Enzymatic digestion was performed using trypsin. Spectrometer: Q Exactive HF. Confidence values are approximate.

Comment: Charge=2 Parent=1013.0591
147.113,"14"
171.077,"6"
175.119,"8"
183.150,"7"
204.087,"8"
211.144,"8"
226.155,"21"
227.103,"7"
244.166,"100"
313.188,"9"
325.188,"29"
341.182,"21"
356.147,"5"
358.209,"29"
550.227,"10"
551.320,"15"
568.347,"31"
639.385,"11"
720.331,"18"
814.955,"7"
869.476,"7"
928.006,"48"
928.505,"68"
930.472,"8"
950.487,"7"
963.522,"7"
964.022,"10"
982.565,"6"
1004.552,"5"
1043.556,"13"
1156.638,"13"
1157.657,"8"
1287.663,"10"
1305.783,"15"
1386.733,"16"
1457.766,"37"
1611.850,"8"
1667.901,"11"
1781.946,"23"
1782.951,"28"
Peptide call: VAPEEH[Carbamidomethyl]PILLTEAPLNPK, 0.60; or VAPEE[Carbamidomethyl]HPILLTEAPLNPK, 0.10; or something unlisted, 0.30
Same sequence; the site is what is uncertain.
Peak identities (best match): [(244.17, "y2+"), (928.51, "y16++ M+1"), (928.01, "y16++"), (1457.77, "b13+"), (568.35, "y5+"), (358.21, "y3+"), (325.19, "int PLN"), (1782.95, "b16+ M+1"), (1781.95, "b16+"), (341.18, "y3-NH3+"), (226.16, "y2-H2O+"), (720.33, "b6+"), (1386.73, "b12+"), (1305.78, "y12+"), (551.32, "y5-NH3+"), (147.11, "y1+"), (1043.56, "b9+"), (1156.64, "b10+"), (639.39, "y6+"), (1667.90, "b15+"), (964.02, "y17++ M+1"), (550.23, "int PEEH[Carbamidomethyl]"), (211.14, "int PI"), (930.47, "b8+"), (963.52, "y17++"), (814.96, "y14++"), (227.10, "int PE"), (183.15, "int PI-CO"), (869.48, "y8+"), (982.57, "y9+"), (356.15, "int PEE"), (1004.55, "precursor-NH3++")]